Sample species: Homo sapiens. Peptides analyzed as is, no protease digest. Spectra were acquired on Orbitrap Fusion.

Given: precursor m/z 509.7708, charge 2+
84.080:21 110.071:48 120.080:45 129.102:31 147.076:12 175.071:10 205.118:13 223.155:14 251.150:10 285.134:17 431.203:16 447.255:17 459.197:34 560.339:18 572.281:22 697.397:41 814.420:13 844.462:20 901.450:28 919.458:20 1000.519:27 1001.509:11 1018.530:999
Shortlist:
#1 SSFHIKNSV: confident
Modified residues: none | Precursor error: +2.7 ppm | Intensity explained: 91% | Species: Homo sapiens | Precursor neutral mass: 1017.527 Da | Stretches of unproven order: K6-N7
Peak identities: immonium K-17 = 84.080; immonium H = 110.071; immonium F = 120.080; a(2) = 147.076; b(2) = 175.071; y(2) = 205.118; a(4) = 431.203; y(4) = 447.255; b(4) = 459.197; y(5) = 560.339; b(5) = 572.281; y(6) = 697.397; b(7) = 814.420; y(7) = 844.462; b(8) = 901.450; precursor = 1018.530